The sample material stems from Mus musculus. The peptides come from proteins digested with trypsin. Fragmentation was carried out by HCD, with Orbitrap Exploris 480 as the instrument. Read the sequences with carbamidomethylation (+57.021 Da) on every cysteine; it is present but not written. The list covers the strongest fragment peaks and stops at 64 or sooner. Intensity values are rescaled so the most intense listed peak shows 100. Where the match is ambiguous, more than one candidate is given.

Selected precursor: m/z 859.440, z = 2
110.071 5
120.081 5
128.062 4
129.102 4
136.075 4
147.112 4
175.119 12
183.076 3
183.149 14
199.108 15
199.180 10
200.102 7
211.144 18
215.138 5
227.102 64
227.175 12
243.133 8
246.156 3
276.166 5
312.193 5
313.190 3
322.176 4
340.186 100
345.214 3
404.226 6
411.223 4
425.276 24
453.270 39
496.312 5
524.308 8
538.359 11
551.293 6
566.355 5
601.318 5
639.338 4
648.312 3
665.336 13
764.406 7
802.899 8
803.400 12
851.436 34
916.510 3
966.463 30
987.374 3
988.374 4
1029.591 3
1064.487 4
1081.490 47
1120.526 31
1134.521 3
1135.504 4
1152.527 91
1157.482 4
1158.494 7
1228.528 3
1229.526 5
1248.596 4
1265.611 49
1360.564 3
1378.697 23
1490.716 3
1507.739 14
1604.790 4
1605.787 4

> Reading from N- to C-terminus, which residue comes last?
Arginine [R].

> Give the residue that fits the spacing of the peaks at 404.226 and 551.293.
They sit 147.067 apart, and that matches phenylalanine (F) (residue mass 147.068).

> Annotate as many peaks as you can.
y1+ +R = 175.119, y2+ +T = 276.166, y3+ +Q = 404.226, y4+ +F = 551.293, y5+ +N = 665.336, y6+ +V = 764.406, y7+ +S = 851.436, y8+ +D = 966.463, y9+ +D = 1081.490, y10+ +A = 1152.527, y11+ +L = 1265.611, y12+ +L = 1378.697, y13+ +E = 1507.739, y14+ +P = 1604.790, y14++ = 802.899, b2+ +IP = 211.144, b3+ +E = 340.186, b4+ +L = 453.270, b5+ +L = 566.355, y5-NH3+ = 648.312, y10-H2O+ = 1134.521, y10-NH3+ = 1135.504, y11-NH3+ = 1248.596, y13-NH3+ = 1490.716, b3-H2O+ = 322.176, a2+ = 183.149, a3+ = 312.193, a4+ = 425.276, a5+ = 538.359, int PE-CO = 199.108, int LL-CO = 199.180, int EL-CO = 215.138, int PE = 227.102, int LL = 227.175, int EL = 243.133, int PELLA = 524.308, int PELLAD = 639.338, imm(F) = 120.081, y14++ iso1 = 803.400, y14+ iso1 = 1605.787

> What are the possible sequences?
* IPELLADDSVNFQTR: high

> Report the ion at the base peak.
Identity of m/z 340.186: b3+ - the first 3 residues (IPE), charge 1+.

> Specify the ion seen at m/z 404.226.
The ion y3+ gives the peak at m/z 404.226; it corresponds to the last 3 residues (QTR), charge 1+.